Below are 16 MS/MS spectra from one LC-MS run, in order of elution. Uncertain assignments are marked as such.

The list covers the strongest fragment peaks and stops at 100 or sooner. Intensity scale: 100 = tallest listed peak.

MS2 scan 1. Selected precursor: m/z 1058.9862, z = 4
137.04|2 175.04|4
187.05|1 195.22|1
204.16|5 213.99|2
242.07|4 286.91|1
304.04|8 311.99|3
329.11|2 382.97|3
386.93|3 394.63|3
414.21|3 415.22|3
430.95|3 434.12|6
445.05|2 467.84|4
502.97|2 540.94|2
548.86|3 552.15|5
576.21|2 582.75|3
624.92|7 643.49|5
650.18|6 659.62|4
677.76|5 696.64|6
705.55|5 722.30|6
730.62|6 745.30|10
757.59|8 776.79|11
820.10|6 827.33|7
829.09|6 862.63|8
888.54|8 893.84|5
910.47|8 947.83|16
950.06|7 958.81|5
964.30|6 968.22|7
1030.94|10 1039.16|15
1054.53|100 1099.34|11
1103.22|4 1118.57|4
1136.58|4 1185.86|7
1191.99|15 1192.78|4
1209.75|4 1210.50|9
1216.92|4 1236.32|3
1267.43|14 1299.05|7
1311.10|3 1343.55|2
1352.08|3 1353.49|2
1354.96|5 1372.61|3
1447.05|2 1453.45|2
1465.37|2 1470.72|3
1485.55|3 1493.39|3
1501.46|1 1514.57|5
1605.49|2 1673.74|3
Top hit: unknown

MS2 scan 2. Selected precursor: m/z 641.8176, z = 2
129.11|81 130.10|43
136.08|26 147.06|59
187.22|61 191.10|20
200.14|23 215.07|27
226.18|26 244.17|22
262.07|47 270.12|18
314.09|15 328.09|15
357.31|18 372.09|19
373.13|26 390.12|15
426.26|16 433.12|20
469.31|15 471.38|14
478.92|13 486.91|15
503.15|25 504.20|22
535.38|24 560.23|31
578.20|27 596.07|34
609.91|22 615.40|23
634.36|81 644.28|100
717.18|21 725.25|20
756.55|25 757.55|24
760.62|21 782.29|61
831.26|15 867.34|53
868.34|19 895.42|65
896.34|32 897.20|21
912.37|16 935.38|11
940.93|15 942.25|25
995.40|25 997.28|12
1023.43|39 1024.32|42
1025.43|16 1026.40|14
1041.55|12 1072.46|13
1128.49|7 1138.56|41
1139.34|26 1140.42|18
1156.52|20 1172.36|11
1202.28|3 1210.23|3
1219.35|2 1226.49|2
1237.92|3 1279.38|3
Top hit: unassigned

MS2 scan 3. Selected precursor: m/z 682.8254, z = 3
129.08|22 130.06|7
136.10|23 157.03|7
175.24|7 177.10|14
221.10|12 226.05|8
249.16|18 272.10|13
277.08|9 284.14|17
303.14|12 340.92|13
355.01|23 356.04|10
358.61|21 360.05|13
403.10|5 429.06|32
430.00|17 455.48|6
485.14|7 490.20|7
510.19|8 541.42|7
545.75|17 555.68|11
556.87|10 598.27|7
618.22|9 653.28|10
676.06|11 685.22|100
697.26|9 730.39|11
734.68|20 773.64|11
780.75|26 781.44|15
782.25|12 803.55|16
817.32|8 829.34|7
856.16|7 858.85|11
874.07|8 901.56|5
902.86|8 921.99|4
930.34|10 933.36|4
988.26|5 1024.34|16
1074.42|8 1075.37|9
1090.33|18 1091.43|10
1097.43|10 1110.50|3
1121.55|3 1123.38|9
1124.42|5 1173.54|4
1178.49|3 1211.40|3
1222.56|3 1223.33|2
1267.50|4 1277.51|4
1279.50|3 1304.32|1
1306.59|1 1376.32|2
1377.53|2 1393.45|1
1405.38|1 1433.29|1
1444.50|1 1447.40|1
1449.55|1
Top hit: not identified

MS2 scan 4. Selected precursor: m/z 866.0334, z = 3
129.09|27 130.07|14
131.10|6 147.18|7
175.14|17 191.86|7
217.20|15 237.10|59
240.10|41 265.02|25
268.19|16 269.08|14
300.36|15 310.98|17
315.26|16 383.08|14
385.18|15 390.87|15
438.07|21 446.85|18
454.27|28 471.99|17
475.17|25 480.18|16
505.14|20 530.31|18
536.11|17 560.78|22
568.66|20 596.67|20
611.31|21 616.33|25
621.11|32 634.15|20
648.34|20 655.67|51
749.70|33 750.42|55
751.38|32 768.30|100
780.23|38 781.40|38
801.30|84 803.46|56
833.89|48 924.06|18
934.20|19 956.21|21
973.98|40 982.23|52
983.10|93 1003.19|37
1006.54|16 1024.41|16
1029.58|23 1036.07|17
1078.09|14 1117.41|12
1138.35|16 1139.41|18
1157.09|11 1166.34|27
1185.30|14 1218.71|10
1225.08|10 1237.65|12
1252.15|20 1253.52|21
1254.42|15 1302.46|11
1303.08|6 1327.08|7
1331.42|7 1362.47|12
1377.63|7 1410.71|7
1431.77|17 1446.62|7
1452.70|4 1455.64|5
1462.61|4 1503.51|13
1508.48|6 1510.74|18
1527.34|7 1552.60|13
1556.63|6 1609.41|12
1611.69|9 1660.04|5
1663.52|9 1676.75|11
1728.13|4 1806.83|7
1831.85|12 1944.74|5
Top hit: no confident match

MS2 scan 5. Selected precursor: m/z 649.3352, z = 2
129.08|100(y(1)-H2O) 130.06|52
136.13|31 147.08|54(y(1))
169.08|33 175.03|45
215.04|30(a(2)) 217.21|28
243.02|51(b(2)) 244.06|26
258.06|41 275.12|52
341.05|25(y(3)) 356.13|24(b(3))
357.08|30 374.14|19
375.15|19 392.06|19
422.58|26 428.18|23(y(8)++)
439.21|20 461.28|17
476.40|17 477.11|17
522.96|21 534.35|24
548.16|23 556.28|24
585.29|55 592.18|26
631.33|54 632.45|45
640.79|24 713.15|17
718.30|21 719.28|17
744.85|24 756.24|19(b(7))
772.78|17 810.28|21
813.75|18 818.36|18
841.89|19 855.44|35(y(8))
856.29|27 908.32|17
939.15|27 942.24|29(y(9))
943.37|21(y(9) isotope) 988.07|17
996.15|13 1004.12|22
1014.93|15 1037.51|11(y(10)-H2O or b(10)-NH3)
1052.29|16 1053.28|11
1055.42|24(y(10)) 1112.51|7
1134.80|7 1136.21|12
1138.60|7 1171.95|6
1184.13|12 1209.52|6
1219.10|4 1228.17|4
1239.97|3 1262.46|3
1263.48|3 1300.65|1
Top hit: LEISPSESNPPK
Match probability: 90%
Mods: none | Matched intensity: 27% | Backbone bonds with an ion: 6 of 11

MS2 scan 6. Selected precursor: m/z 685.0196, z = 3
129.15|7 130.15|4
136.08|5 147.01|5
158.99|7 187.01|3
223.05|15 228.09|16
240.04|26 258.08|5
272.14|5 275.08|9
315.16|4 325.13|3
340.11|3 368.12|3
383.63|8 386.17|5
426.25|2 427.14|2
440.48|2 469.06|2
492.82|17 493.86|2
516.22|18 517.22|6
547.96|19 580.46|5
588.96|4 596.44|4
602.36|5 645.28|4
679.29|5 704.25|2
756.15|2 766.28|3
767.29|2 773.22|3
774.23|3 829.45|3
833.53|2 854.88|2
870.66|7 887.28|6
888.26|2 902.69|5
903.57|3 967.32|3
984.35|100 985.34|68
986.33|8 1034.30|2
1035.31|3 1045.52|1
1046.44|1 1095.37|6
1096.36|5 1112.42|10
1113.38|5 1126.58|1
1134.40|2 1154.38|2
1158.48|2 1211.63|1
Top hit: unknown

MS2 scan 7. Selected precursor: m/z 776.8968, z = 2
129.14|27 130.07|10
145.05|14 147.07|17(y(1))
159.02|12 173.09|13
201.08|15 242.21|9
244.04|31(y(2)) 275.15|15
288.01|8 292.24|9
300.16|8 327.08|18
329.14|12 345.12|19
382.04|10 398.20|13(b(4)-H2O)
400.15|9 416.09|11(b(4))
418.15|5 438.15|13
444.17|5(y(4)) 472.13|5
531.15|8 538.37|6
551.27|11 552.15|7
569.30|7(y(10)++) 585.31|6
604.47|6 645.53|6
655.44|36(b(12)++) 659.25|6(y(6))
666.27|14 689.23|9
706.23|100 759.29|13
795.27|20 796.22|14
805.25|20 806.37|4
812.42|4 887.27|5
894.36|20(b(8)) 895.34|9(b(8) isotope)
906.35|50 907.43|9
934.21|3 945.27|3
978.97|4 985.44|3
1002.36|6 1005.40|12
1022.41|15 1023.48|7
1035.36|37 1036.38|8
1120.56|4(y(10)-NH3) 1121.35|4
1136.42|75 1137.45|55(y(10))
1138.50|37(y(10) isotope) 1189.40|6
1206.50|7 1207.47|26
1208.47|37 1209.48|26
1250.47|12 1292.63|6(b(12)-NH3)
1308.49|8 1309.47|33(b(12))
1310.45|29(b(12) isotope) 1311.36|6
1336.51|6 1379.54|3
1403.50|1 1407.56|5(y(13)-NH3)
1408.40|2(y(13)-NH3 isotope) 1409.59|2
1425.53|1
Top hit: KETGTFTENTLSPK
Match probability: 25%
Lower-ranked matches: something else, 75%

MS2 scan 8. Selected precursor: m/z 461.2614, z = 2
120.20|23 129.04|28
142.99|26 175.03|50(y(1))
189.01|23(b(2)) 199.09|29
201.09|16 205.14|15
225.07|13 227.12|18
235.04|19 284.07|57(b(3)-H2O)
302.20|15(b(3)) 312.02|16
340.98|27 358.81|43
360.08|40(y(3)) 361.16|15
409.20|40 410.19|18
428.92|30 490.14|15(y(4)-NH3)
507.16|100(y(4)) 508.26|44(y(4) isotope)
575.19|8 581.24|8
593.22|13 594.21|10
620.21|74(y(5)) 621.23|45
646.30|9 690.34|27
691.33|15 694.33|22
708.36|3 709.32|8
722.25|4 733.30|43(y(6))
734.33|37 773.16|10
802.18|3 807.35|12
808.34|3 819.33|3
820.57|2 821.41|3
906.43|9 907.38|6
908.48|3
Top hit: STLLFGQR
Match probability: 85%
Lower-ranked matches: something else, 15%
Mods: none | Matched intensity: 42% | Backbone bonds with an ion: 5 of 7

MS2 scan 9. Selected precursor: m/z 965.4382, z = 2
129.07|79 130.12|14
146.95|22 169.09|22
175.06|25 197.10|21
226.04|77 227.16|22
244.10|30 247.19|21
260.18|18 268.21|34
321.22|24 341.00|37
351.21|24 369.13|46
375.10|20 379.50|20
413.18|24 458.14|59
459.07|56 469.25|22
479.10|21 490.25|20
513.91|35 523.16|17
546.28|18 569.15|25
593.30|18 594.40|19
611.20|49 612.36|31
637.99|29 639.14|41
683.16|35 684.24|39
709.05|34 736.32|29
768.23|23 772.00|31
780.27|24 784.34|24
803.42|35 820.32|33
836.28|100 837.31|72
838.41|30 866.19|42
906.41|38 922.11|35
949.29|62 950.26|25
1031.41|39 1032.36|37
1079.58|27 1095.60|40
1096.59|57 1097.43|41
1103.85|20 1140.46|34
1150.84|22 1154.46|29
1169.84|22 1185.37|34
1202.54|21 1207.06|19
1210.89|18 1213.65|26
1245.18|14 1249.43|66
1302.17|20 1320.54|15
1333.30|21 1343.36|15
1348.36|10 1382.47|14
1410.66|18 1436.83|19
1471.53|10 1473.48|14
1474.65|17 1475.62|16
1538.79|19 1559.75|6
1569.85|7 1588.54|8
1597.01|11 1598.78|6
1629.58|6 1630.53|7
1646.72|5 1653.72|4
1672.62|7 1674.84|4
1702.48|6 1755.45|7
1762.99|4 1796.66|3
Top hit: unknown

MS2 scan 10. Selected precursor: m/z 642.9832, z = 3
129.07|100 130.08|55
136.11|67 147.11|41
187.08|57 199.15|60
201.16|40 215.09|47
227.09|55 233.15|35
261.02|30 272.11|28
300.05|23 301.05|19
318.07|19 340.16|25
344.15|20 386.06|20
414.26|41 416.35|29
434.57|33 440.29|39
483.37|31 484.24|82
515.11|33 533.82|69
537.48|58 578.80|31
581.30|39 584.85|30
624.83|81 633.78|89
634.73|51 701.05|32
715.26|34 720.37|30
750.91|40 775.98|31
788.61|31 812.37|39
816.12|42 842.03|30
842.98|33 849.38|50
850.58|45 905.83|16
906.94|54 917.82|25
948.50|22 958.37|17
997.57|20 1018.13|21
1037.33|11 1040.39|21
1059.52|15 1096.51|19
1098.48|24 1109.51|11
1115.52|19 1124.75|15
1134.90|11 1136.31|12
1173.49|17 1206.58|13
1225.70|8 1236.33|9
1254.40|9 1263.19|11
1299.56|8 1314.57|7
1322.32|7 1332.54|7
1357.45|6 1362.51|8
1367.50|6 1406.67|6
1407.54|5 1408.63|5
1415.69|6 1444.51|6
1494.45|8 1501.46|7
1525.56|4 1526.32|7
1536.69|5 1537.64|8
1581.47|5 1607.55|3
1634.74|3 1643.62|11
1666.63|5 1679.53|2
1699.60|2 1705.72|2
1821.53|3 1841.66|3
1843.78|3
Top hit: unknown

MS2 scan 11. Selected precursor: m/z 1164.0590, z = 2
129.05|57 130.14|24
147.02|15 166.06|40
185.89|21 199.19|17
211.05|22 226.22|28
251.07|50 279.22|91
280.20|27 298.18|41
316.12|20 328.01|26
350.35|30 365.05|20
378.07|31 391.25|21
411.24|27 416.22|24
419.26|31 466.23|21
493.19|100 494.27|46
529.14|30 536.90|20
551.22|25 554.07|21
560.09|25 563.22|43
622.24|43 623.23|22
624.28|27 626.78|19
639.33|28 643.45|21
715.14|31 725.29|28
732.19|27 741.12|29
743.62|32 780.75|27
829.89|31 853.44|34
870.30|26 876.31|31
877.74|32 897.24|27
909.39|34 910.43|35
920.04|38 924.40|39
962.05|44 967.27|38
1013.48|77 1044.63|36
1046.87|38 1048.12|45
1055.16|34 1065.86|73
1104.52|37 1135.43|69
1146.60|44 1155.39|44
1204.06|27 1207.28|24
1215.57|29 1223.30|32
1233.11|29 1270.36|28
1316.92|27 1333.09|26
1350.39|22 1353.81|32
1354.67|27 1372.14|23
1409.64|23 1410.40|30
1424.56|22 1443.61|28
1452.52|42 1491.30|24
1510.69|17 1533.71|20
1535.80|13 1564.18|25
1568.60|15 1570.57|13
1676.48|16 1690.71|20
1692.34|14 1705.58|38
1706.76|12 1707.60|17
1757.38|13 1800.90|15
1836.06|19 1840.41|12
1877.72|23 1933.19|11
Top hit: none found

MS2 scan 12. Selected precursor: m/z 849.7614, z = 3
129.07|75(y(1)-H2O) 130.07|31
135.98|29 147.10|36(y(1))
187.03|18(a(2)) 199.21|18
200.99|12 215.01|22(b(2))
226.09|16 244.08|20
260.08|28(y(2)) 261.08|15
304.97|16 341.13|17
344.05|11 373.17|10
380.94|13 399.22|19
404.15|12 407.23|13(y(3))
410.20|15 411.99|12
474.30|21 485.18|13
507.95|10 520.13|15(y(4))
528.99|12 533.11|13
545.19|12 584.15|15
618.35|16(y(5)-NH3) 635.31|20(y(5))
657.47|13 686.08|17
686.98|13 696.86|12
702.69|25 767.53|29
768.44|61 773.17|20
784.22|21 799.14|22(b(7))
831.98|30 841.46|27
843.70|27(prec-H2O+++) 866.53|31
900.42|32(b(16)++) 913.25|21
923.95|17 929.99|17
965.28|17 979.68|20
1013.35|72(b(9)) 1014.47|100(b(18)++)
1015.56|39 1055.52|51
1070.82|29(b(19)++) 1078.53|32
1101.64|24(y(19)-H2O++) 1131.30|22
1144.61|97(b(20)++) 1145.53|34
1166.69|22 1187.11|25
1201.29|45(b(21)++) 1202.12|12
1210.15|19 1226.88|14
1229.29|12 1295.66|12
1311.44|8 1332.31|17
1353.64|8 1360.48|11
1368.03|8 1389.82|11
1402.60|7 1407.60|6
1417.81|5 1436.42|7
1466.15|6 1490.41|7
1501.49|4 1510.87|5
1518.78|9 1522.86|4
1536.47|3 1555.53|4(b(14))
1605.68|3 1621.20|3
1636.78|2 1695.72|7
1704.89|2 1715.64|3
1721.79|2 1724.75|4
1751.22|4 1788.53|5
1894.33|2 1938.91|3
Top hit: (+42.01)-ATLDAERVDPSQTESRNDLFLK
Match probability: 90%
Mods: acetylation on the N-terminus | Matched intensity: 36% | Backbone bonds with an ion: 10 of 21 | Protein: Histone-lysine N-methyltransferase EHMT1 (XELAEV_18041489mg, A0A974C3I2) | Species: Xenopus laevis

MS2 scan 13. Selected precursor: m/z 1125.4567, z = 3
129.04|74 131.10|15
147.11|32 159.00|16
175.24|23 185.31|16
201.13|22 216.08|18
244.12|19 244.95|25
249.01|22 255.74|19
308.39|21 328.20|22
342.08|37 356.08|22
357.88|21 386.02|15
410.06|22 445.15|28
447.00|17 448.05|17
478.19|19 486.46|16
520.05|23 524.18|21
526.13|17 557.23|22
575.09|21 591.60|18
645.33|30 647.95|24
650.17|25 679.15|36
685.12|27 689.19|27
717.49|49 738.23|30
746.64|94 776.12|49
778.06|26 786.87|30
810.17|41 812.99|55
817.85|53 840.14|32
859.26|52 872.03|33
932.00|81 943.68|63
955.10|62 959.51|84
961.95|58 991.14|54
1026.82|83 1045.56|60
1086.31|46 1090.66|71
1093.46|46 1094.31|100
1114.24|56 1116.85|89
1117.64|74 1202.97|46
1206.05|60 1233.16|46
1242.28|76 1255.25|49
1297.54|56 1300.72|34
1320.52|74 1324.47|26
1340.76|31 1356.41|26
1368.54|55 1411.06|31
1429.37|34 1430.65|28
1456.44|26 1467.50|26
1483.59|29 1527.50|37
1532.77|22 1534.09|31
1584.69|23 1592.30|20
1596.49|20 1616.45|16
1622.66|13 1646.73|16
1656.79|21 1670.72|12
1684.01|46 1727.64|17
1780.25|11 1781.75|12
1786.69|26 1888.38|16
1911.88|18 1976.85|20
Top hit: unidentified

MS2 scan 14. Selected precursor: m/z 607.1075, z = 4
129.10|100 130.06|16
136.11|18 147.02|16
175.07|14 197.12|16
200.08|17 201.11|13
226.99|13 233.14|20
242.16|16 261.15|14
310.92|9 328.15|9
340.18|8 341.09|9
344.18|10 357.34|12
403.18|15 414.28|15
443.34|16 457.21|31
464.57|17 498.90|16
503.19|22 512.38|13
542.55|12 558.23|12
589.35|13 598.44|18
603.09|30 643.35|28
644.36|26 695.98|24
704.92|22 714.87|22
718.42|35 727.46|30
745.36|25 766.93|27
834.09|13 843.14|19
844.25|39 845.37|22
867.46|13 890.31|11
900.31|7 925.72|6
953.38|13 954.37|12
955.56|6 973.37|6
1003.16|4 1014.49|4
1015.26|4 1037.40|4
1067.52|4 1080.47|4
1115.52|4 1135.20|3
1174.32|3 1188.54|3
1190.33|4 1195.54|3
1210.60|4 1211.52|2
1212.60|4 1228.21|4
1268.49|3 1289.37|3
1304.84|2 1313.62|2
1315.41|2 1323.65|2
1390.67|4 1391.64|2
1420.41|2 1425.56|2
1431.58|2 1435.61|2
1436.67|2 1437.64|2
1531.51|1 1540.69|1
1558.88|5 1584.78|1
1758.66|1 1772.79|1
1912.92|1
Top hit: none found

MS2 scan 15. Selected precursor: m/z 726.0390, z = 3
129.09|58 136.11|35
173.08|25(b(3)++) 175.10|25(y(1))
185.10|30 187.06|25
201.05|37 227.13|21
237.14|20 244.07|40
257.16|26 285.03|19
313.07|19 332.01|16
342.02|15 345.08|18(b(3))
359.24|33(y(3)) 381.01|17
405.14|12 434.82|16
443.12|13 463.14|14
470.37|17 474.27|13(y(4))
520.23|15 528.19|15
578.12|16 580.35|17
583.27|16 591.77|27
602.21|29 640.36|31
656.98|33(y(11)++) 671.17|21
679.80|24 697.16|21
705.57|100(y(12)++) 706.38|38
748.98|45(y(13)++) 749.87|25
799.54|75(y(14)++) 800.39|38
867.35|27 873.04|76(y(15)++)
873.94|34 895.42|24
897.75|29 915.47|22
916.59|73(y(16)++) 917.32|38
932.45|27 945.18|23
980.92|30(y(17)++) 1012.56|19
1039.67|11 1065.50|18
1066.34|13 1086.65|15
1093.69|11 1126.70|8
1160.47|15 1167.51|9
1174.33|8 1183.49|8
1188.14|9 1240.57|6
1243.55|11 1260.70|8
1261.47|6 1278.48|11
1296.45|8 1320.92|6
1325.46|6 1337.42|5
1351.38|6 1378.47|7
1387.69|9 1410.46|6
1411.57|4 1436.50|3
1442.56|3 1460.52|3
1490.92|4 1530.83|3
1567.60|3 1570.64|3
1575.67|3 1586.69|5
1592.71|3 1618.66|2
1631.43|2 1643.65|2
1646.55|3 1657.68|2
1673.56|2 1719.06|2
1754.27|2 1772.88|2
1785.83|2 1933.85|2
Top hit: TDQSFTSPPPRDFLLDIAR
Match probability: 95%
Mods: none | Matched intensity: 29% | Backbone bonds with an ion: 10 of 18

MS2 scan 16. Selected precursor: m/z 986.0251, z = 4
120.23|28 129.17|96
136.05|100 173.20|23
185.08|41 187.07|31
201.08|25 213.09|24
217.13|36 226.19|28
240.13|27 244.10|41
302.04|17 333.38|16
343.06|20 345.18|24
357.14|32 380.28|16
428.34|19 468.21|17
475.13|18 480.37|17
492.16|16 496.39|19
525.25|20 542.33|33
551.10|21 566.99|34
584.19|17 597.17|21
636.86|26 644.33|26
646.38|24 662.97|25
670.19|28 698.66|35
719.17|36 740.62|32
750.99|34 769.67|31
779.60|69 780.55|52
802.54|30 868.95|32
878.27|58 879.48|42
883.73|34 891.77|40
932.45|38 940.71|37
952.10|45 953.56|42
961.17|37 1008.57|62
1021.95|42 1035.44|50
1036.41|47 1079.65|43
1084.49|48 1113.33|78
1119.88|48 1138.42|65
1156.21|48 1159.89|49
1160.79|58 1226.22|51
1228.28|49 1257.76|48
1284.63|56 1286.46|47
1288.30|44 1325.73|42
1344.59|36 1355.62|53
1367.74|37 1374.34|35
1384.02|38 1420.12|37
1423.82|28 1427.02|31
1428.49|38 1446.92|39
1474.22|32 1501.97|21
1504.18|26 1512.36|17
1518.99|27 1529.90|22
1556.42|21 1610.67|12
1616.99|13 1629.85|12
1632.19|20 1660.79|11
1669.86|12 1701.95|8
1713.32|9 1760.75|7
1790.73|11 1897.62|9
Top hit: unknown

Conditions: Sample organism: Xenopus laevis. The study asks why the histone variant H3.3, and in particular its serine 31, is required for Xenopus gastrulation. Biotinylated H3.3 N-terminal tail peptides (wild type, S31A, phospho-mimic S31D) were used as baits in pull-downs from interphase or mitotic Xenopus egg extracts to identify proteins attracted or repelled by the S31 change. Enzyme used for proteolysis: trypsin. Instrument and fragmentation method: Orbitrap Fusion, HCD. Fragment m/z values are accurate only to about 0.5.